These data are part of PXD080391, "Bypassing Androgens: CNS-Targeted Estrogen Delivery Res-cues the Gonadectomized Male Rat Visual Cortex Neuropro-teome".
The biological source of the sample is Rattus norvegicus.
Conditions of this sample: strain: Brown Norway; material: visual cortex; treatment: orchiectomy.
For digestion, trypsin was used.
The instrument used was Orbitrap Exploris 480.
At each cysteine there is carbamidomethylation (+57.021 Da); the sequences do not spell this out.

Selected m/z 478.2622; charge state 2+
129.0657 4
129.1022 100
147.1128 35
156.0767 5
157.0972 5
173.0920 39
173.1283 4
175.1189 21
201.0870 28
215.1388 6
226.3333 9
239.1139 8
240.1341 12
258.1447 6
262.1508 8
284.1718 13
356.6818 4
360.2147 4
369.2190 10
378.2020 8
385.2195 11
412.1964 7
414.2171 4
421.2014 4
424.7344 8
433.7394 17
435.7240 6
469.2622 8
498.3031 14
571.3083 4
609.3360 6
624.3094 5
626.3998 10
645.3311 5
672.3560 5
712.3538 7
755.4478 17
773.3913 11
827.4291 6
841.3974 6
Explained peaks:
y1: 147.11
y2: 284.17
y3: 385.22
y4: 498.30
y5: 626.40
y6: 755.45
b2: 201.09
b5: 571.31
b6: 672.36
y1-H2O: 129.10
y6-H2O 2+: 369.22
y7-H2O 2+: 433.74
a2: 173.09
p-H2O 2+: 469.26
int LT: 215.14
int TH: 239.11
int EK-H2O: 240.13
int EK: 258.14
Best candidate: AEEKLTHK
Confidence in the match: 0.99
Other candidates: none in contention
Formula: C41H70N12O14 | Calculated mass: 954.5134 Da | Cleavages seen: 6 of 7 | Observed mass: 954.510 Da | Residues whose order the peaks leave open: A1-E2